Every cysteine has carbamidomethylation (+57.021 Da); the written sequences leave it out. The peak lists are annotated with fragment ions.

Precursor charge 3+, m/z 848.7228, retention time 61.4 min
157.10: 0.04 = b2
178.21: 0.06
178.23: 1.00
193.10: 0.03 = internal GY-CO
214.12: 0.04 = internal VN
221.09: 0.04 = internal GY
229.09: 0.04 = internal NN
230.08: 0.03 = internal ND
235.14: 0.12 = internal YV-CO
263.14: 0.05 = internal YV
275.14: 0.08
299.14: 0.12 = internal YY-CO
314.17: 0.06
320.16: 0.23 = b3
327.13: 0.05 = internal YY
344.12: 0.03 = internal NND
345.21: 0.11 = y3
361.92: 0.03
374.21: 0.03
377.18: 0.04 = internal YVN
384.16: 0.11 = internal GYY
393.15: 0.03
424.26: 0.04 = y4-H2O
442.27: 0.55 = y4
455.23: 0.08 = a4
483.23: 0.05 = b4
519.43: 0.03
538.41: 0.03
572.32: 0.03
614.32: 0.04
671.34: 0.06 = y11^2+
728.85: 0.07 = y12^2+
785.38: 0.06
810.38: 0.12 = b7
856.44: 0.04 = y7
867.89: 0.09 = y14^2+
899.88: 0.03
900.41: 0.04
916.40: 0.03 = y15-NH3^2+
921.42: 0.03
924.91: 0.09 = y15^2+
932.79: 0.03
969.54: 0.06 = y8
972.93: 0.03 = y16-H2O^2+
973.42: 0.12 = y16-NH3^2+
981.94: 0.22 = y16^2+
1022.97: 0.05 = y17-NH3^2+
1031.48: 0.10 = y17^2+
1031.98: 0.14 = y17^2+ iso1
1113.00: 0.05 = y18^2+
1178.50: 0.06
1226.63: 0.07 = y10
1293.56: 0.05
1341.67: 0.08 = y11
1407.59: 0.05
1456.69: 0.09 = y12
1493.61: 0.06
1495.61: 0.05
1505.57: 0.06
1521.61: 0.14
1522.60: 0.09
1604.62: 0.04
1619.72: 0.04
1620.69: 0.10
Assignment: VGYYVNNDYDDEQLREEPPTK
How sure: high, 99%
Other possibilities: -
Molecular formula: C111H162N28O41 | Theoretical neutral mass: 2543.1452 Da | Mass error: +0.5 ppm | Intensity explained: 59% | Bond coverage: 13 of 20 | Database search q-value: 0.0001 | Residues the ladder does not order: V1-G2, D8-Y9, E12-Q13, R15-E17, P19-K21

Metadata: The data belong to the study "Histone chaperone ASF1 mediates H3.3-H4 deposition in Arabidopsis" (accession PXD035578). The sample under study is from Arabidopsis thaliana. Conditions of this sample: strain: Col-0; method: IP-MS, 140 min gradient, Orbitrap. Digestion of the proteins employed trypsin. Peptide fragmentation: HCD.